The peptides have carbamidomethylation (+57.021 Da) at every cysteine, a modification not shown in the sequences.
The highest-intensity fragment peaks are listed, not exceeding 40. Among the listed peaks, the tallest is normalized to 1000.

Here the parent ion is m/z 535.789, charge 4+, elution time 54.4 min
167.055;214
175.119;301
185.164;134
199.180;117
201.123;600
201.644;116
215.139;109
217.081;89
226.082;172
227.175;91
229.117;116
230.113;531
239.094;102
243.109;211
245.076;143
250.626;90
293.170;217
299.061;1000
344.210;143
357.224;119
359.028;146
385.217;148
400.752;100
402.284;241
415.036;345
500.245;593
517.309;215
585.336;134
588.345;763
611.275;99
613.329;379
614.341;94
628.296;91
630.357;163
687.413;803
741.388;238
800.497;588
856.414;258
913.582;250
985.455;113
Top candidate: DIRDIQDENQLLVADVKR
Match confidence: almost certain
Other candidates: nothing close
Mods: none | Elemental formula: C90H154N28O32 | Theoretical neutral mass: 2139.1284 Da | Explained intensity: 67% | Bond coverage: 14 of 17 | Source protein: Syntaxin-11 (STX11, O75558) | Protein positions: 47-64 | Taxon: Homo sapiens | Observed mass: 2139.127 Da
What each peak is:
m/z 175.12: y1
m/z 402.28: y3
m/z 201.64: y3 2+
m/z 517.31: y4
m/z 588.35: y5
m/z 687.41: y6
m/z 344.21: y6 2+
m/z 800.50: y7
m/z 400.75: y7 2+
m/z 913.58: y8
m/z 229.12: b2
m/z 385.22: b3
m/z 500.25: b4
m/z 250.63: b4 2+
m/z 613.33: b5
m/z 741.39: b6
m/z 856.41: b7
m/z 985.46: b8
m/z 201.12: a2
m/z 357.22: a3
m/z 585.34: a5
m/z 199.18: internal LL-CO
m/z 217.08: internal DE-CO
m/z 227.18: internal LL
m/z 243.11: internal NQ
m/z 245.08: internal DE

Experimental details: Sampled organism(s): Homo sapiens. Conditions of this sample: clinical group: rheumatoid arthritis; material: CD8+ T cells; method: LC-MS/MS Q Exactive. Proteolysis was carried out with trypsin. Fragmentation used: HCD.